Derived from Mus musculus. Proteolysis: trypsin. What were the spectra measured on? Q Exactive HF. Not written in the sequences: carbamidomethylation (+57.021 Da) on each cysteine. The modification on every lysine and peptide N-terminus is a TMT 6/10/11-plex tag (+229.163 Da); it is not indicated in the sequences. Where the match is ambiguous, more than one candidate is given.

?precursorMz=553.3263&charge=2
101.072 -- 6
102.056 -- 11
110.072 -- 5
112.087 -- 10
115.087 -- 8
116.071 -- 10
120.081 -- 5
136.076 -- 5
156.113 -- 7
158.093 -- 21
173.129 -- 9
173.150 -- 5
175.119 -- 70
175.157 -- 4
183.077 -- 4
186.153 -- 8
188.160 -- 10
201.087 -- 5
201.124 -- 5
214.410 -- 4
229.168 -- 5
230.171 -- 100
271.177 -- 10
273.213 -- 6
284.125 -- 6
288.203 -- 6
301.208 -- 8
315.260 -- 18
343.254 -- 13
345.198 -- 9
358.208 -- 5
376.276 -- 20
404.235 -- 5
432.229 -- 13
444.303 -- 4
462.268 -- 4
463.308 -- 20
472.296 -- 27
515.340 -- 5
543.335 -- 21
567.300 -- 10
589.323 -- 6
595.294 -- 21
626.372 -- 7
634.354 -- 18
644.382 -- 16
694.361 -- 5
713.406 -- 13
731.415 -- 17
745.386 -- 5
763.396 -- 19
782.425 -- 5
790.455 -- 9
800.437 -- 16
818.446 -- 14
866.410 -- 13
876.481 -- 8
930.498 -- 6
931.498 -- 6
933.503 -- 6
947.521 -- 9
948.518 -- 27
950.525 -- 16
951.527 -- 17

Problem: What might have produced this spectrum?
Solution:
1. IEATSSLR | 99%

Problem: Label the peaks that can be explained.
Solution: y1 175.12, y2 288.20, y4 462.27, y6 634.35, y7 763.40, b1 343.25, b2 472.30, b3 543.34, b4 644.38, b5 731.42, b6 818.45, y1-17 158.09, y2-17 271.18, y3-17 358.21, y7-18 745.39, b4-18 626.37, b5-18 713.41, b6-18 800.44, a1 315.26, a2 444.30, a3 515.34, a6 790.46, SL-28 internal 173.13, EA-18 internal 183.08, EA internal 201.09, SL internal 201.12, Imm-E 102.06, Imm-R-17 112.09, intact tag 230.17

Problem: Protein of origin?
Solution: Titin (Ttn, A2ASS6), residues 5380 to 5387.

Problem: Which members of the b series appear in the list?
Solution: b1, b2, b3, b4, b5 and b6.